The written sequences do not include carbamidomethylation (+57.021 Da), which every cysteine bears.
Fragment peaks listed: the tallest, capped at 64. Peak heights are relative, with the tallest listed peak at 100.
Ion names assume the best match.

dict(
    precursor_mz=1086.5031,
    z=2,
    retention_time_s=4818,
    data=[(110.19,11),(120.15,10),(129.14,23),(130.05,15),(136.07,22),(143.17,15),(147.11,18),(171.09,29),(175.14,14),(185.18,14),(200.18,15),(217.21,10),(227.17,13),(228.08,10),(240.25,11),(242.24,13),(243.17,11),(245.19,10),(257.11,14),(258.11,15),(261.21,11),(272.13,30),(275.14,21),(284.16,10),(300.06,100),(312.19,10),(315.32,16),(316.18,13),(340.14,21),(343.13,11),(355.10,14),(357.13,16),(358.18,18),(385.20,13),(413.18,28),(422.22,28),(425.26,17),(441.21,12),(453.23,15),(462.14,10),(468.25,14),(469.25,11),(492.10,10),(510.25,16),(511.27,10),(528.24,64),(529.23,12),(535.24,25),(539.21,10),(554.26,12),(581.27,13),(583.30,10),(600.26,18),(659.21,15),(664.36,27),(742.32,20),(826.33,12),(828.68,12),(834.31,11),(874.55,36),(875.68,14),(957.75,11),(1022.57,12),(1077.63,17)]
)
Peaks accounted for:
147.11  y(1) +K
275.14  y(2) +Q
422.22  y(3) +F
535.24  y(4) +L
664.36  y(5) +E
874.55  y(7) +PI
171.09  b(2) +[Delta:H(2)C(2)]-SG
300.06  b(3) +E
413.18  b(4) +I
528.24  b(5) +D
659.21  b(6) +M
257.11  y(2)-H2O
258.11  y(2)-NH3
510.25  b(5)-H2O
742.32  b(7)-H2O
272.13  a(3)
385.20  a(4)
1077.63  p-H2O++
120.15  immonium F
136.07  immonium Y
529.23  b(5) isotope
875.68  y(7) isotope
Rank 1: [Delta:H(2)C(2)]-SGEIDMTYNNM[Oxidation]PIELFQK (90%)
Mods: an acetaldehyde adduct on the N-terminus and oxidation on M11
Monoisotopic mass: 2170.9915 Da
Share of listed intensity explained: 51%
Measured neutral mass: 2170.992 Da

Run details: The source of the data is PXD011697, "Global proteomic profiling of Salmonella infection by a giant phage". The specimen is from Salmonella phage SPN3US. Sample details: material: cells; medium: M9CA medium with glucose. Enzyme used for proteolysis: trypsin. Spectra were acquired on Orbitrap Fusion Lumos. Fragments were measured at unit resolution, so match them within 0.5 m/z.